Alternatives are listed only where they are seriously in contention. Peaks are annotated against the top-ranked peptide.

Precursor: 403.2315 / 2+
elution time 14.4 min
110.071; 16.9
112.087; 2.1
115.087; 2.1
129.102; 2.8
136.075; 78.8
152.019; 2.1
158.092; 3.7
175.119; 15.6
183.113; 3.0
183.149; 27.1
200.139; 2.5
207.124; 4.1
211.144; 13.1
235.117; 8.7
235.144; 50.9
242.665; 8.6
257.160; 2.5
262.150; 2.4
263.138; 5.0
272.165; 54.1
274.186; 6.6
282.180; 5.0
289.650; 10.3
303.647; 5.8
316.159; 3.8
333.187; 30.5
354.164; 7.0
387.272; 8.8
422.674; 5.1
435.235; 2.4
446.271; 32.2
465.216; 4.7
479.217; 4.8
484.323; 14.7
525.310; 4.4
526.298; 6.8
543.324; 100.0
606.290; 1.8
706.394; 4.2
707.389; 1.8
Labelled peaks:
- y1 +R, 175.119
- y2 +S, 262.150
- y3 +A, 333.187
- y4 +L, 446.271
- y5 +P, 543.324
- y5++, 272.165
- b2 +VY, 263.138
- y1-NH3, 158.092
- y3-NH3, 316.159
- y5-H2O, 525.310
- b5-H2O, 526.298
- a2, 235.144
- internal PL-CO, 183.149
- internal PL, 211.144
- internal PLA, 282.180
- R-NH3 immonium, 112.087
- Y immonium, 136.075
First choice: VYPLASR (near certain, 99%)
Formula: C37H60N10O10 | Theoretical neutral mass: 804.4494 Da | Intensity explained: 77% | Bond coverage: 5 of 6 | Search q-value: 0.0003

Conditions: Protein digestion was performed with trypsin. Acquisition was done on Orbitrap Exploris 480.